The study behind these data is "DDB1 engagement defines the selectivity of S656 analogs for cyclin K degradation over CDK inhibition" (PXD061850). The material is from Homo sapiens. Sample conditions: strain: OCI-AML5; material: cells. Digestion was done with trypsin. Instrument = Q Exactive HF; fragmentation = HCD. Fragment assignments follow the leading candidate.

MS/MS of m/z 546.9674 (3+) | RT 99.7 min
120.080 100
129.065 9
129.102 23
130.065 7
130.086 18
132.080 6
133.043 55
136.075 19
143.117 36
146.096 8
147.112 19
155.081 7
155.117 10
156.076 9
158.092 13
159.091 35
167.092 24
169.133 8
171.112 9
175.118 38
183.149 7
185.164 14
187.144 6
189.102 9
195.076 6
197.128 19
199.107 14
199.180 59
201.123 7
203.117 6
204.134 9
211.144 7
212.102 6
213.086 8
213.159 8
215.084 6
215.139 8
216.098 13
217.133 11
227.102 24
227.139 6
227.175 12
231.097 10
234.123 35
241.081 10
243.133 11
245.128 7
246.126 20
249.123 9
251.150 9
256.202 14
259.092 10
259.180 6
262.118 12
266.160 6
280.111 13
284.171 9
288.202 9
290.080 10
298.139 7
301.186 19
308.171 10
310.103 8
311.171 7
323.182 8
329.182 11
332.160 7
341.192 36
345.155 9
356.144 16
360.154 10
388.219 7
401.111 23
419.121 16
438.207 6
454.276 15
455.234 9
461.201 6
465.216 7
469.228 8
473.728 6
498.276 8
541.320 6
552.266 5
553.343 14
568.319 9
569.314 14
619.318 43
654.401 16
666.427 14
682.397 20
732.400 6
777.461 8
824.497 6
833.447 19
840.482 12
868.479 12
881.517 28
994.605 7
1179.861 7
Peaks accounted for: 147.112 y1 +K | 341.192 y2 +H(+57.02) | 454.276 y3 +L | 553.343 y4 +V | 666.427 y5 +I | 881.517 y7 +SQ | 994.605 y8 +I | 227.175 b2 +LI | 129.102 y1-H2O | 130.086 y1-NH3 | 323.182 y2-H2O | 777.461 y6-NH3 | 199.180 a2 | 133.043 immonium C(cam)
Top candidate: LIEEC(+57.02)ISQIVLH(+57.02)K
Estimated probability: 75%
Observed mass: 1637.880 Da